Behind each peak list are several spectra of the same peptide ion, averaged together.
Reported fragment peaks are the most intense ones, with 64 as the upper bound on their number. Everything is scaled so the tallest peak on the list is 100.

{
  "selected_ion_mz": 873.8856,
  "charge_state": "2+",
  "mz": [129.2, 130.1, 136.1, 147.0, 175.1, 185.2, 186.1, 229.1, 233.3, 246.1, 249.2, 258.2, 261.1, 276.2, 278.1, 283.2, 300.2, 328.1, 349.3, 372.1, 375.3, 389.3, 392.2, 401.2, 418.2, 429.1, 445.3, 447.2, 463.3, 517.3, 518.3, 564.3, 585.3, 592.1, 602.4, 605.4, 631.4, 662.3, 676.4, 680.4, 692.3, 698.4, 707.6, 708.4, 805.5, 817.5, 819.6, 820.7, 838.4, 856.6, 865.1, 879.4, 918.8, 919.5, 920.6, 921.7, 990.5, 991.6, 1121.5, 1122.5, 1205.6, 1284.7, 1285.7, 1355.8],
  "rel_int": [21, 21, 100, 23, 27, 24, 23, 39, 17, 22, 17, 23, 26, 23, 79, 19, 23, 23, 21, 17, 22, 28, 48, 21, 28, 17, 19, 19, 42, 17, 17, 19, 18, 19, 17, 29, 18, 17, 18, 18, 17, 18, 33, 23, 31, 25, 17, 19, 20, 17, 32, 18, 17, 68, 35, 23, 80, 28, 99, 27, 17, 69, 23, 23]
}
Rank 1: YNNAYMANEASEIEK
Certainty: 0.99
Next best: n/a
Modified residues: none
Elemental formula: C74H111N19O28S
Monoisotopic mass: 1745.7567 Da
Matched intensity: 51%
Stretches of unproven order: Y1-N2
Ions assigned:
* 1121.5 = y10
* 990.5 = y9
* 278.1 = b2
* 1284.7 = y11
* 919.5 = y8
* 392.2 = b3
* 463.3 = b4
* 920.6 = y8 M+1
* 865.1 = precursor-H2O^2
* 805.5 = y7
* 605.4 = y5
* 991.6 = y9 M+1
* 389.3 = y3
* 1122.5 = y10 M+1
* 261.1 = b2-NH3
* 147.0 = y1
* 258.2 = y2-H2O
* 1285.7 = y11 M+1
* 276.2 = y2
* 1355.8 = y12
* 375.3 = b3-NH3
* 129.2 = y1-H2O
* 445.3 = b4-H2O
* 676.4 = y6
* 518.3 = y4

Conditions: Sample source (organism): Zea mays. The spectra were recorded with HCD fragmentation. MS2 resolution: low (0.5 m/z tolerance).